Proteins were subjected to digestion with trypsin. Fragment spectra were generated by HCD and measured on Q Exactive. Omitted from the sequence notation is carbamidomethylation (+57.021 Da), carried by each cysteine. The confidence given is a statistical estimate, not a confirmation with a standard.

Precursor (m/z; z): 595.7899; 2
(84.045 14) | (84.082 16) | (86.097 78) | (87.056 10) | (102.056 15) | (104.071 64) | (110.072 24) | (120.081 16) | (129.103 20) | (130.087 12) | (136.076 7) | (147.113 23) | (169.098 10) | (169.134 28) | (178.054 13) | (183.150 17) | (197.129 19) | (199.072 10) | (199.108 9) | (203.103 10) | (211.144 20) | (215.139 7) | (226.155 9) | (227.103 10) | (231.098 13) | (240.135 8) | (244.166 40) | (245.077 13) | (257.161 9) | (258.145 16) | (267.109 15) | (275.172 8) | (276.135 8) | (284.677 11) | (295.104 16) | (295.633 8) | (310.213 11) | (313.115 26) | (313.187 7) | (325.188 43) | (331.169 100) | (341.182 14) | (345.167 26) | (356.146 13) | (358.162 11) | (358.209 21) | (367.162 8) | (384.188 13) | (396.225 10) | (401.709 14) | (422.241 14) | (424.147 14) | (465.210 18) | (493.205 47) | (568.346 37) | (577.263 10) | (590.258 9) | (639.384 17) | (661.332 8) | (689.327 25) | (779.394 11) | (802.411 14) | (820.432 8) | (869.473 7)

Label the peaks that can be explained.
| m/z | ion |
|---|---|
| 84.045 | a1+ |
| 84.082 | imm. K-NH3 |
| 86.097 | imm. L/I |
| 87.056 | imm. N |
| 102.056 | imm. E |
| 120.081 | imm. F |
| 129.103 | y1-H2O+ |
| 130.087 | y1-NH3+ |
| 147.113 | y1+ |
| 199.072 | b2+ |
| 257.161 | y2-H2O+ |
| 258.145 | y2-NH3+ |
| 275.172 | y2+ |
| 295.104 | b3-H2O+ |
| 313.115 | b3+ |
| 358.162 | internal DEL |
| 422.241 | y3+ |
| 779.394 | y6+ |

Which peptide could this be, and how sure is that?
[Gln->pyro-Glu]-QSNVDELFQK 0.99

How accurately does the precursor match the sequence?
Using the theoretical m/z of 595.7880, one obtains an error of +3.1 ppm.